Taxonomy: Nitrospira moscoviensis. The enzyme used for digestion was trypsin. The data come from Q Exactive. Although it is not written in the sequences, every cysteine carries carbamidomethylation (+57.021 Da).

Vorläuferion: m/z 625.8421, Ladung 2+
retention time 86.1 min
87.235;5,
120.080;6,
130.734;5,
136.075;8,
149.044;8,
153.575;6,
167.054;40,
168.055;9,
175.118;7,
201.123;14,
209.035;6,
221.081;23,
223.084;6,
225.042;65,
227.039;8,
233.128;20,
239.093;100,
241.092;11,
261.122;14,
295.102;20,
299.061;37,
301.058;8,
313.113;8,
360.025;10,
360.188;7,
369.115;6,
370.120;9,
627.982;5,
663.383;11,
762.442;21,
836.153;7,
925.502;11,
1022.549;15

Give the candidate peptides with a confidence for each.
  VEPYVLDFIR (99%)

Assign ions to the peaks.
175.118 = y1 +R, 663.383 = y5, 762.442 = y6 +V, 925.502 = y7 +Y, 1022.549 = y8 +P, 201.123 = a2, 120.080 = Imm-F, 136.075 = Imm-Y

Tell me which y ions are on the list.
y1, y5, y6, y7 and y8.

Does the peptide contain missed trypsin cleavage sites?
No.

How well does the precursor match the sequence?
The calculated m/z equals 625.8426; accordingly, the error equals -0.8 ppm.

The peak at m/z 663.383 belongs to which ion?
m/z 663.383 is identified as y5, representing the last 5 residues (LDFIR), charge 1+.